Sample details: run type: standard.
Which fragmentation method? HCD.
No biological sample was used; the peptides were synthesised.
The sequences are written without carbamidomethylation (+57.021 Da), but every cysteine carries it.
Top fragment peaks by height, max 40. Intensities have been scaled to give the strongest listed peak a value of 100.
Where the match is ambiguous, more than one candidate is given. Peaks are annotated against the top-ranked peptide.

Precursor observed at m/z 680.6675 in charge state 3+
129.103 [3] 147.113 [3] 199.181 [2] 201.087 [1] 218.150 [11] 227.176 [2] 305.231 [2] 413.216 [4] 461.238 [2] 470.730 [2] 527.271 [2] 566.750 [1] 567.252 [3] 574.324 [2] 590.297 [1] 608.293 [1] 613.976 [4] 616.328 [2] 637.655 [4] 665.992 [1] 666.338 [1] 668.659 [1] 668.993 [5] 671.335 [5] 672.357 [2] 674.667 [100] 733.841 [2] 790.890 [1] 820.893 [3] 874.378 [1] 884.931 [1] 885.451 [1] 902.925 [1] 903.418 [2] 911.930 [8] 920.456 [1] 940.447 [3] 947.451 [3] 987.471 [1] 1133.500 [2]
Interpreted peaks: y1-H2O at 129.103 | y1 at 147.113 | int(LL-CO) at 199.181 | b2 at 201.087 | y2 at 218.150 | int(LL) at 227.176 | y7^2+ at 413.216 | y4 at 461.238 | y8^2+ at 470.730 | y9^2+ at 527.271 | y5 at 574.324 | y15^3+ at 590.297 | b11^2+ at 608.293 | y16^3+ at 613.976 | y17^3+ at 637.655 | parent-H2O^3+ at 674.667 | b13^2+ at 733.841 | y14^2+ at 820.893 | b8 at 874.378 | y15^2+ at 884.931 | b16-H2O^2+ at 902.925 | b16-NH3^2+ at 903.418 | b16^2+ at 911.930 | y16^2+ at 920.456 | y8 at 940.447 | b17^2+ at 947.451 | b9 at 987.471
Peptide: EAAKEDETLLDNHLNEAK
How sure: 99%
Alternative assignments: n/a
Molecular formula: C85H138N24O34
Precursor error: -0.0 ppm
Explained intensity: 86%
Backbone bonds with an ion: 12 of 17
Order not shown by the fragments: E5-T8, N12-H13, N15-E16